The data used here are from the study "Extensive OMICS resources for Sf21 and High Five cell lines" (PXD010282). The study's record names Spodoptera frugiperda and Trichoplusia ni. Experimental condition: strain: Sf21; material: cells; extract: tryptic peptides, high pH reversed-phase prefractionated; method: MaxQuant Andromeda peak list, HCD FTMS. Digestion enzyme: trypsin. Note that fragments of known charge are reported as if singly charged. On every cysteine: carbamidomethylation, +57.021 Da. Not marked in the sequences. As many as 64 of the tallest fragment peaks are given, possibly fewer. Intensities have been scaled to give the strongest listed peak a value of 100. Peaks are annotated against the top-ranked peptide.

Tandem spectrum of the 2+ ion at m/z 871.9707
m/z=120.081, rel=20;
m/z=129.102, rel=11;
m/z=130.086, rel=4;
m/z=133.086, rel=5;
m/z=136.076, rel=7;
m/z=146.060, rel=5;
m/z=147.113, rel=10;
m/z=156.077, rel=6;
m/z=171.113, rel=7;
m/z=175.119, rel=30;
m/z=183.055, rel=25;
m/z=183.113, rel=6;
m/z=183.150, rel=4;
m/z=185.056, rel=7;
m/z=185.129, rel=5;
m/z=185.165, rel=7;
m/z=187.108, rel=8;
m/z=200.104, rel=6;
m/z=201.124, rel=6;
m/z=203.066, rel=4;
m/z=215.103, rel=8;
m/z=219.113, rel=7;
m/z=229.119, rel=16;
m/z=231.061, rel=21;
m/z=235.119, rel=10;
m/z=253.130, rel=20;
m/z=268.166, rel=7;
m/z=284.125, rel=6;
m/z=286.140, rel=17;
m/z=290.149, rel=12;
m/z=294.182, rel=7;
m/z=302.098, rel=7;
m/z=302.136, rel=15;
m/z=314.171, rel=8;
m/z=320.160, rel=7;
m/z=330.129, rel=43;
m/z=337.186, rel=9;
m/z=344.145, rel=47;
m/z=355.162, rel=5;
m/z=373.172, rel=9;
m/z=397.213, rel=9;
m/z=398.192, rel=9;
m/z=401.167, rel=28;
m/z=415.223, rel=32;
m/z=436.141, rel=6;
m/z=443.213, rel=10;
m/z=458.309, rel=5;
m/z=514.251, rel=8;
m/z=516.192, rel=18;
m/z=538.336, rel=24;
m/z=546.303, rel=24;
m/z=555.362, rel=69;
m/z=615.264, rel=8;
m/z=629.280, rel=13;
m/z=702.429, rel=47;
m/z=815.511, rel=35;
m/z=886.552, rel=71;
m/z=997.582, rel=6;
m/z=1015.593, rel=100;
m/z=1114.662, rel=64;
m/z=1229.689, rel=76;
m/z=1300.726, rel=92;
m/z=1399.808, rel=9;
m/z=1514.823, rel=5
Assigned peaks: 120.081 = Imm-F; 171.113 = internal VA; 175.119 = y1+; 185.129 = internal AL; 187.108 = internal DV-CO; 201.124 = a2+; 203.066 = internal N(deam)D-CO; 215.103 = internal DV; 229.119 = b2+; 231.061 = internal N(deam)D; 268.166 = internal PGL; 286.140 = internal DVA; 314.171 = internal EAL; 330.129 = internal N(deam)DV; 344.145 = b3+; 401.167 = internal N(deam)DVA; 443.213 = b4+; 458.309 = y4+; 514.251 = b5+; 538.336 = y5-NH3+; 555.362 = y5+; 629.280 = b6+; 702.429 = y6+; 815.511 = y7+; 886.552 = y8+; 997.582 = y9-H2O+; 1015.593 = y9+; 1114.662 = y10+; 1229.689 = y11+; 1300.726 = y12+; 1514.823 = y14+
Peptide: LN(deam)DVADVEALFPGLLR
How sure: 0.95
Matched intensity: 73% | Backbone bonds with an ion: 12 of 15 | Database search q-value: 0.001 | From protein: Inorganic pyrophosphatase (LOC118282016, A0A9R0ETK2)